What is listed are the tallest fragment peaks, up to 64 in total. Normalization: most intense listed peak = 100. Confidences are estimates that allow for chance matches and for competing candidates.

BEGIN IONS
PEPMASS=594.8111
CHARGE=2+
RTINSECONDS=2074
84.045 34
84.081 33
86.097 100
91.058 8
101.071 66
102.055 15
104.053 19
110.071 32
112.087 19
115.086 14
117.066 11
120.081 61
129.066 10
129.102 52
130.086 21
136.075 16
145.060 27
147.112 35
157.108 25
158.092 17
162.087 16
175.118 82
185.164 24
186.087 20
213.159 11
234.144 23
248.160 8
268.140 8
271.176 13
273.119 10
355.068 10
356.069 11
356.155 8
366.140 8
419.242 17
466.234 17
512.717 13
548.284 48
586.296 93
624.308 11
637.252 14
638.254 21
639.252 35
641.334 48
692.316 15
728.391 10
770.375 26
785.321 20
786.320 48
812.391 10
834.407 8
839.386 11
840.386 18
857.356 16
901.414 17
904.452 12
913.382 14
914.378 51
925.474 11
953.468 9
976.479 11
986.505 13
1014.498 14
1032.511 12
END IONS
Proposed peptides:
1. RQLQDEMLR [near certain]
Calculated monoisotopic mass: 1187.6081 Da
Intensity explained: 46%
Cleavages seen: 6 of 8
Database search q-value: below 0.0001
Protein match: Lamin A (LMNA, A0A671W445)
Protein positions: 174-182
Precursor neutral mass: 1187.608 Da
Assignments: 175.118 y1, 419.242 y3, 548.284 y4, 904.452 y7, 1032.511 y8, 641.334 b5, 770.375 b6, 901.414 b7, 1014.498 b8, 157.108 y1-H2O, 158.092 y1-NH3, 271.176 y2-NH3, 268.140 b2-NH3, 624.308 b5-NH3, 986.505 a8, 586.296 p-NH3++, 84.045 imm(E-H2O), 86.097 imm(L/I), 101.071 imm(Q), 102.055 imm(E), 104.053 imm(M), 112.087 imm(R-NH3)

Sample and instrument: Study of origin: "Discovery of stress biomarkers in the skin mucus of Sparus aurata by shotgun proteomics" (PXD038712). The analysed material came from Sparus aurata. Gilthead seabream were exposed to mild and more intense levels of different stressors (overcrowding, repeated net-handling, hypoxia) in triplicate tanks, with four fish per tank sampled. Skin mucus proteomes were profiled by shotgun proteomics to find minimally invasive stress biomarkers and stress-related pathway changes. Experimental condition: material: skin mucus; treatment: hypoxia. Digestion was done with trypsin. The spectra were recorded on Q Exactive.